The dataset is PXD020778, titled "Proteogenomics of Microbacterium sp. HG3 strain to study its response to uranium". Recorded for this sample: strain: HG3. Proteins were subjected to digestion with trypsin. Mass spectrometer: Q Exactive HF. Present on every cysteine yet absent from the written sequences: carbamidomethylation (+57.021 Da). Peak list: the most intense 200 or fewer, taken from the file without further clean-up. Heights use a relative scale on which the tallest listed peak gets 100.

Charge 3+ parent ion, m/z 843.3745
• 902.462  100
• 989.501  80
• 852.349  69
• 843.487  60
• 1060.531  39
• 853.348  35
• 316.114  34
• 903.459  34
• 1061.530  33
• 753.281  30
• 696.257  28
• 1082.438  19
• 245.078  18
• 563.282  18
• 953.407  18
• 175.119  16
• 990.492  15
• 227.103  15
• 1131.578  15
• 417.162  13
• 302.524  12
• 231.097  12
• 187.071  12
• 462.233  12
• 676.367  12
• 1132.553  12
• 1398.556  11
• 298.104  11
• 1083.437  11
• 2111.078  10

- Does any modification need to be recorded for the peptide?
  Yes, it has deamidation on Q24.

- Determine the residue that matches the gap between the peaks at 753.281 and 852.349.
  The observed gap, 99.068, agrees with the residue mass of valine (V), 99.068.

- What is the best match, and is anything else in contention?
  - HADEGGEGVTEADEAASPELTSAQ[Deamidated]R	95%

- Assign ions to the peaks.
  175.119 (y1+); 187.071 (int(AD)); 227.103 (int(PE)); 231.097 (int(TE)); 245.078 (int(DE)); 298.104 (int(ADE-H2O)); 316.114 (int(ADE)); 417.162 (int(TEAD)); 462.233 (y4+); 563.282 (y5+); 676.367 (y6+); 696.257 (b7+); 753.281 (b8+); 852.349 (b9+); 853.348 (b9+ M+1); 902.462 (y8+); 903.459 (y8+ M+1); 953.407 (b10+); 989.501 (y9+); 1060.531 (y10+); 1061.530 (y10+ M+1); 1082.438 (b11+); 1083.437 (b11+ M+1); 1131.578 (y11+)

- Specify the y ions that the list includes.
  y1, y4, y5, y6, y8, y9, y10 and y11.